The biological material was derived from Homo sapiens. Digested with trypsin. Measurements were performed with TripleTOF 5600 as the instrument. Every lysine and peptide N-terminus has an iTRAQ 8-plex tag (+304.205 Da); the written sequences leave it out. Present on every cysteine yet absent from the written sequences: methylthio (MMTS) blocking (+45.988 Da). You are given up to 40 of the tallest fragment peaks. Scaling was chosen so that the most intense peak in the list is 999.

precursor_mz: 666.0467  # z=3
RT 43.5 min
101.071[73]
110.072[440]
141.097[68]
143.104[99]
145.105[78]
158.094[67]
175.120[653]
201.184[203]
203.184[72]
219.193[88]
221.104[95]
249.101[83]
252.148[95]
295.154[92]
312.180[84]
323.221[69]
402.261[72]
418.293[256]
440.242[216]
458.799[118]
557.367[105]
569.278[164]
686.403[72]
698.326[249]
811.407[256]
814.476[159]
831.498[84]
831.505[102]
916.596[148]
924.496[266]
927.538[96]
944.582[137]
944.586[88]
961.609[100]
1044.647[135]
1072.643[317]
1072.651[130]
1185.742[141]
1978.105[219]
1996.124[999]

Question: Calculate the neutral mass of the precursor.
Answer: The value is 1995.118 Da, the product of (m/z − 1.00728) and 3.

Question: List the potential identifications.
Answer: LREQLQLLEEQHR
Chance of being right: 0.99
Close rivals: -

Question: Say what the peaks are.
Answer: 175.120 y1 +R, 312.180 y2 +H, 440.242 y3 +Q, 569.278 y4 +E, 698.326 y5 +E, 811.407 y6 +L, 924.496 y7 +L, 418.293 b1 +L, 831.498 b4 +REQ, 944.582 b5 +L, 1072.643 b6 +Q, 1185.742 b7 +L, 158.094 y1-NH3, 295.154 y2-NH3, 557.367 b2-NH3, 686.403 b3-NH3, 814.476 b4-NH3, 916.596 a5, 1044.647 a6, 1996.124 prec, 101.071 imm Q, 110.072 imm H

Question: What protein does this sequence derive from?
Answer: Plectin (PLEC, Q15149), residues 2731 to 2743.

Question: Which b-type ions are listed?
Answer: b1, b4, b5, b6 and b7.